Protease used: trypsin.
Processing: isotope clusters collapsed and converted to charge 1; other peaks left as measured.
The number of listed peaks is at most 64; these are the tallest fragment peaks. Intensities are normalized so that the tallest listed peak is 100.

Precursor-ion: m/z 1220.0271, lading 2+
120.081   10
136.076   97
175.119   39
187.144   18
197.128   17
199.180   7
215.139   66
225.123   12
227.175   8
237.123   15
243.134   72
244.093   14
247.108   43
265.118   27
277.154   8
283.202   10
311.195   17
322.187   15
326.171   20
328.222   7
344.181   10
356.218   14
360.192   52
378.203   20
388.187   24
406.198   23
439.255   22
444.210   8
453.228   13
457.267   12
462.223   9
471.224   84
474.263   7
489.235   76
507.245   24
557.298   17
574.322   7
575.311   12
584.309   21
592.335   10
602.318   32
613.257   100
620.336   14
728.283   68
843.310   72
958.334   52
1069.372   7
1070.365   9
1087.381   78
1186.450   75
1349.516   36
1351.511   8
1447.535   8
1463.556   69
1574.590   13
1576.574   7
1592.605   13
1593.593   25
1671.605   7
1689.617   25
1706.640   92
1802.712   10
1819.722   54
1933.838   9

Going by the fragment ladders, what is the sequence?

From precursor m/z 1220.0271 and charge 2+, the neutral mass comes to 2438.040 Da.

Take water plus a proton (19.018) as the start and read the y series from the C-terminus:
y1 175.119: +156.101 = R
y2 322.187: +147.068 = F
y3 453.228: +131.041 = M
y4 613.257: +160.029 = C(+57.02)
y5 728.283: +115.026 = D
y6 843.310: +115.027 = D
y7 958.334: +115.024 = D
y8 1087.381: +129.047 = E
y9 1186.450: +99.069 = V
y10 1349.516: +163.066 = Y
y11 1463.556: +114.040 = N
y12 1592.605: +129.049 = E
y13 1706.640: +114.035 = N
y14 1819.722: +113.082 = L/I
Going from the last y ion to the whole peptide (MH+): 619.32 = unidentified residues

From a start of one proton (1.007), the b ions read from the N-terminal end:
b2 243.134: +242.127 = possibly E + L/I, or K + N (order not shown)
b3 406.198: +163.064 = Y
b4 507.245: +101.047 = T

The complement of y 1819.722 lies 113.09 from b 507.245: L/I

These steps get as far as [gap 242.127]YTLLNENYVEDDDC[Carbamidomethyl]MFR, leaving the gaps open. Mass does not tell L from I, so L stands for either.

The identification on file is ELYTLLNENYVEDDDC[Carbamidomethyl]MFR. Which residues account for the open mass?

242.127 = EL (calculated 242.127)
Total: 2438.041 Da calculated, 2438.040 Da from the precursor.

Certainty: 0.99
Fragment assignments: 120.081: immonium F | 136.076: immonium Y | 175.119: y1 | 199.180: int(LL-CO) | 215.139: a2 | 225.123: b2-H2O | 227.175: int(LL) | 237.123: int(YT-CO) | 243.134: b2 | 244.093: int(NE) | 247.108: int(YT-H2O) | 265.118: int(YT) | 277.154: int(LY) | 322.187: y2 | 328.222: int(TLL) | 378.203: a3 | 388.187: b3-H2O | 406.198: b3 | 453.228: y3 | 489.235: b4-H2O | 507.245: b4 | 602.318: b5-H2O | 613.257: y4 | 728.283: y5 | 843.310: y6 | 958.334: y7 | 1069.372: y8-H2O | 1070.365: y8-NH3 | 1087.381: y8 | 1186.450: y9 | 1349.516: y10 | 1463.556: y11 | 1574.590: y12-H2O | 1592.605: y12 | 1689.617: y13-NH3 | 1706.640: y13 | 1802.712: y14-NH3 | 1819.722: y14